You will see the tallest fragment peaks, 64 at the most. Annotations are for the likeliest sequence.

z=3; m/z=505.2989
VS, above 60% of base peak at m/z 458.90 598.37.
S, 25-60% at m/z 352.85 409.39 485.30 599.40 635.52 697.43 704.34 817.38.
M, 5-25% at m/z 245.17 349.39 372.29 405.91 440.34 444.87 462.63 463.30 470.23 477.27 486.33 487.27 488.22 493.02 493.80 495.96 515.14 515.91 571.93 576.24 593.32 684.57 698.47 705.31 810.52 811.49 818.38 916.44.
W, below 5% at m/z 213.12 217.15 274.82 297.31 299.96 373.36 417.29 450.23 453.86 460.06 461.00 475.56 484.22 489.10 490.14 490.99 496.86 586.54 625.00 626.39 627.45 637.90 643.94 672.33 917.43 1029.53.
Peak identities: 217.15 is a2; 245.17 is b2; 349.39 is y6++; 352.85 is b6++; 372.29 is y3; 373.36 is y3 iso1; 405.91 is y7++; 409.39 is b7++; 458.90 is b8++; 485.30 is y4; 486.33 is y4 iso1; 515.14 is b9++; 571.93 is b10++; 576.24 is b5; 598.37 is y5; 599.40 is y5 iso1; 635.52 is y11++; 697.43 is y6; 698.47 is y6 iso1; 704.34 is b6; 705.31 is b6 iso1; 810.52 is y7; 811.49 is y7 iso1; 817.38 is b7; 818.38 is b7 iso1; 916.44 is b8; 917.43 is b8 iso1; 1029.53 is b9
Leading candidate: MIAPYQIVIIPQK (confidence 0.99)
Formula: C72H120N16O17S; Mass error: +0.7 ppm; Share of listed intensity explained: 79%; Bond coverage: 7 of 12; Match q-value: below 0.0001

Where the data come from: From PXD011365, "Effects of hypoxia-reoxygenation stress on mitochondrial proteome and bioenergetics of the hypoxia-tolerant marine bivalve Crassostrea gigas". Organism: Magallana gigas. Experimental condition: material: gill mitochondria; extract: phosphoprotein-enriched mitochondrial proteins. Cleaved with trypsin. Fragment m/z values are accurate only to about 0.5.